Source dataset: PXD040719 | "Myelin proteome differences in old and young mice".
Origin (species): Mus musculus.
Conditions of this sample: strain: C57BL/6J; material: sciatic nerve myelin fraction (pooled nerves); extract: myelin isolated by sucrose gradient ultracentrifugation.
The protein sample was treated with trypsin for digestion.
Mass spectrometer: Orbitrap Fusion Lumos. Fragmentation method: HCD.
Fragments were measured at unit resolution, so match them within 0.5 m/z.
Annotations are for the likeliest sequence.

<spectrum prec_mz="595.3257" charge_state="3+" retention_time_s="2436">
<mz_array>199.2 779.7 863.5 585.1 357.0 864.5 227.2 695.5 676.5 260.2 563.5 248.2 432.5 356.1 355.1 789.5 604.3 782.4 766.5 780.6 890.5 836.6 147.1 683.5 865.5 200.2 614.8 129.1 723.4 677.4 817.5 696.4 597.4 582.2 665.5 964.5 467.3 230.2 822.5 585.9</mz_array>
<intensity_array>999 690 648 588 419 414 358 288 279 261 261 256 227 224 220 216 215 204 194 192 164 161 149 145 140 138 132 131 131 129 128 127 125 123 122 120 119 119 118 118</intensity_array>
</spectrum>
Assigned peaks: {"147.1": "y1", "260.2": "y2", "766.5": "y6", "863.5": "y7", "432.5": "y7^2+", "614.8": "y10^2+", "779.7": "y13^2+", "227.2": "b2", "822.5": "b7", "129.1": "y1-H2O", "199.2": "a2", "864.5": "y7 isotope"}
Candidate: LILSEHEVPPFFDLK [firm, 99%]
PTMs: none | Molecular formula: C86H130N18O23 | Calculated mass: 1782.9556 Da | Share of listed intensity explained: 44% | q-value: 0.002 | Organism: Mus musculus | Measured neutral mass: 1782.955 Da | Residues the ladder does not order: L3-E5, H6-E7, P10-D13